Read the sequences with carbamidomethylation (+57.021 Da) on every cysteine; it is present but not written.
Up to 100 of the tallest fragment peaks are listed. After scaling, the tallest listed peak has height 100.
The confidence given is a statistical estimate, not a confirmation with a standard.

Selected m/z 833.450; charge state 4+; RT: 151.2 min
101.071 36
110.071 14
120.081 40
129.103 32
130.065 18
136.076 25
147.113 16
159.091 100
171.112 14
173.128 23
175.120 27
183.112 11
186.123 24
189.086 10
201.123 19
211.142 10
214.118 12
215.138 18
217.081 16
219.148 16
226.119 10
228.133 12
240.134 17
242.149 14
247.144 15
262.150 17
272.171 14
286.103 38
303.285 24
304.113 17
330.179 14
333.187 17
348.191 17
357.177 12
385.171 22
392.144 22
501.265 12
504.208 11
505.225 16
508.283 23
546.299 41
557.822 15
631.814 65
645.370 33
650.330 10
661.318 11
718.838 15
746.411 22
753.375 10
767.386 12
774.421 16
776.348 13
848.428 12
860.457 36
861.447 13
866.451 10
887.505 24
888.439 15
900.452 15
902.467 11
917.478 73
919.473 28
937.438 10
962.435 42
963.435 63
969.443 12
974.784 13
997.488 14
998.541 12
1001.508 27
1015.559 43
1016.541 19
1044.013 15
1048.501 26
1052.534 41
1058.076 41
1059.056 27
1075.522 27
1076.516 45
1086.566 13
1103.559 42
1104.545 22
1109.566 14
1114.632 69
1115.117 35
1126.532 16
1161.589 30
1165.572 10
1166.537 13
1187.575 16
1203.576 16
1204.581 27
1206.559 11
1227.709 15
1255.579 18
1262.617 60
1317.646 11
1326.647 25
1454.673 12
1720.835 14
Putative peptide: VGINHGPVIAGVIGAQKPQYDIWGNTVNVASR
Posterior probability: 90%
Other contenders: none
PTMs: none
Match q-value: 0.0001
From protein: Adenylate cyclase type 2 (ADCY2, Q08462)
Peaks accounted for: y1 (175.120); y2 (262.150); y3 (333.187); y5 (546.299); y6 (645.370); y7 (746.411); y8 (860.457); y9 (917.478); y10 (1103.559); y19(2+) (1052.534); b8 (774.421); b9 (887.505); b11 (1015.559); b11(2+) (508.283); b12 (1114.632); b12(2+) (557.822); b13 (1227.709); b21(2+) (1058.076); y9-NH3 (900.452); y19-NH3(2+) (1044.013); b11-NH3 (998.541); a2 (129.103); int AGV (228.133); int IAG (242.149); int PQYD (504.208); immonium Q (101.071); immonium H (110.071); immonium Y (136.076); immonium W (159.091)
Probable second peptide in the scan: FVTLQIWDTAGQER, charge 2, m/z 832.43; its peaks: b2 (247.144); b3 (348.191); y7 (776.348); y8 (962.435); y10 (1203.576)

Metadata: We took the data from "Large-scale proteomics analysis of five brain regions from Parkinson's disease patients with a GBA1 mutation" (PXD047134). The sample was obtained from Homo sapiens. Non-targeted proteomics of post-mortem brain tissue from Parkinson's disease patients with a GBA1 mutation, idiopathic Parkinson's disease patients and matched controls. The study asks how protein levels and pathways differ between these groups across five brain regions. Recorded for this sample: material: brain tissue; clinical group: idiopathic Parkinson's disease. The sample was digested using trypsin. Acquisition details: instrument Q Exactive HF, fragmentation HCD.